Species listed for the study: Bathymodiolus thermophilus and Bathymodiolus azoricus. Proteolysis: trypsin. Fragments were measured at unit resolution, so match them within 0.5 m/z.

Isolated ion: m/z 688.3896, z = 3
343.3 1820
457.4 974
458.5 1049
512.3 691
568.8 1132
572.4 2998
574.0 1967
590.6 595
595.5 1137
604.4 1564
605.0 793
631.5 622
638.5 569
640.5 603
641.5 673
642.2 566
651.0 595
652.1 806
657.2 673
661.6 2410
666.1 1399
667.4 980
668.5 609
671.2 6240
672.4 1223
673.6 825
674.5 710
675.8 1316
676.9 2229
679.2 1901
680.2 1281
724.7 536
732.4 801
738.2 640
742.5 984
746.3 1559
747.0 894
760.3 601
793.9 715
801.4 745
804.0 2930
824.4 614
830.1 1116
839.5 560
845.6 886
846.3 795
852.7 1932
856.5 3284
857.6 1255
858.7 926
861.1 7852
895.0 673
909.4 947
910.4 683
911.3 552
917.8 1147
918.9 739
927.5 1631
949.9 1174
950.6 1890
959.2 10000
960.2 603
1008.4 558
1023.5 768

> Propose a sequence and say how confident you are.
KPLSVADLQALANAVDNPVK 99%

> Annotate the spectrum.
343.3 → y3
457.4 → y4
568.8 → b11^2
572.4 → y5
595.5 → b12-H2O^2
604.4 → b12^2
661.6 → b13^2
671.2 → y6
672.4 → y6 isotope
676.9 → y13^2
742.5 → y7
746.3 → b15^2
804.0 → b16^2
824.4 → b8
839.5 → y8-NH3
856.5 → y8
857.6 → y8 isotope
861.1 → b17^2
909.4 → b18^2 or y9-H2O
927.5 → y9
959.2 → b19^2

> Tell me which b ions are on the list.
b8, b11, b12, b13, b15, b16, b17 and b19.